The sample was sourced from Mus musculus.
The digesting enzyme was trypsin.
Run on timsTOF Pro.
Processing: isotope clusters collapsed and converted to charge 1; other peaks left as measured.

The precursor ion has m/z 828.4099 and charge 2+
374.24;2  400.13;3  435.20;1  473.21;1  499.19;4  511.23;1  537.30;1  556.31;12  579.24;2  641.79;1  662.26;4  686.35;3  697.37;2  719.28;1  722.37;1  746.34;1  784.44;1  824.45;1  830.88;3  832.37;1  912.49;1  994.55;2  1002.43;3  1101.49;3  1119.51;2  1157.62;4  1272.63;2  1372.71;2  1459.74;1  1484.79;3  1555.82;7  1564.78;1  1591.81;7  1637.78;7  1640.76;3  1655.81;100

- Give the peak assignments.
  374.24: y3 +LNK
537.30: y4 +Y
824.45: y7 +STV
994.55: y9 +GL
1157.62: y10 +Y
697.37: y12²⁺ +HV
400.13: b3 +M[Oxidation]DH
499.19: b4 +V
662.26: b5 +Y
719.28: b6 +G
832.37: b7 +L
1119.51: b10 +STV
641.79: b11²⁺ +Y
1002.43: b9-H2O
1101.49: b10-H2O
746.34: b13-H2O²⁺
1655.81: p

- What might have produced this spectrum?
  M[Oxidation]DHVYGLSTVYLNK, probability 0.99

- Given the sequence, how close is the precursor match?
  Compared with the calculated m/z (828.4085), the error amounts to +1.7 ppm.

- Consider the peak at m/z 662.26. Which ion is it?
  Peak m/z 662.26 -> b5: the first 5 residues (MDHVY), charge 1+.